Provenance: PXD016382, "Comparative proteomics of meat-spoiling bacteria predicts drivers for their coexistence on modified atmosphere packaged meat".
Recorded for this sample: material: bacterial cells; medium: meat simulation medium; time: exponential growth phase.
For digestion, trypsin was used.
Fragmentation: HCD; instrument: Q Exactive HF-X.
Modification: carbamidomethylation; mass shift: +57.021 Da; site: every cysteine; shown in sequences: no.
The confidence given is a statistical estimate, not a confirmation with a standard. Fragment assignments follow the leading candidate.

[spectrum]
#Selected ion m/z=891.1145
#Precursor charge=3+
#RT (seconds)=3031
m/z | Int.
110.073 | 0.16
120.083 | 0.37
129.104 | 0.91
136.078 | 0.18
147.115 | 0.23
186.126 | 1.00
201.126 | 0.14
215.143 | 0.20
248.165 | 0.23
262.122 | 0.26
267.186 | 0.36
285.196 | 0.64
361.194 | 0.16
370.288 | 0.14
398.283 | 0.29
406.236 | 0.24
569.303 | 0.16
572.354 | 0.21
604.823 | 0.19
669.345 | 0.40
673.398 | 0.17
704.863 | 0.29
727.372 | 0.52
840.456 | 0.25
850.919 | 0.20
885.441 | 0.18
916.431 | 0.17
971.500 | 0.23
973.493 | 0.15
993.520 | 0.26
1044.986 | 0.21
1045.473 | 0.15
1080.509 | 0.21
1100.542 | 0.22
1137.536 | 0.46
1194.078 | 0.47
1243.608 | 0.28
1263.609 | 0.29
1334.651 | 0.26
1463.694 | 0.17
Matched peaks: 110.073 (imm. H), 129.104 (y1-H2O), 136.078 (imm. Y), 147.115 (y1), 186.126 (b2), 201.126 (SI internal), 248.165 (y2), 267.186 (b3-H2O), 285.196 (b3), 370.288 (a4), 398.283 (b4), 406.236 (y4), 569.303 (y5), 604.823 (b12²⁺), 669.345 (b13²⁺), 704.863 (b14²⁺), 727.372 (y7), 840.456 (y8), 850.919 (b16²⁺), 885.441 (parent-NH3³⁺), 971.500 (y9), 1044.986 (y19²⁺), 1080.509 (y20²⁺), 1100.542 (y10), 1137.536 (y21²⁺), 1194.078 (y22²⁺), 1243.608 (y23²⁺), 1263.609 (y11), 1334.651 (y12), 1463.694 (y13)
Peptide call: GKVINACSIAGHEAYEMLGTYSATK - very high, 99%
PTMs: only the fixed ones; Elemental formula: C115H183N31O38S2; Theoretical neutral mass: 2670.2782 Da; Precursor mass error: +16.3 ppm; Explained intensity: 82%; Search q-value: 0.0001; Precursor neutral mass: 2670.322 Da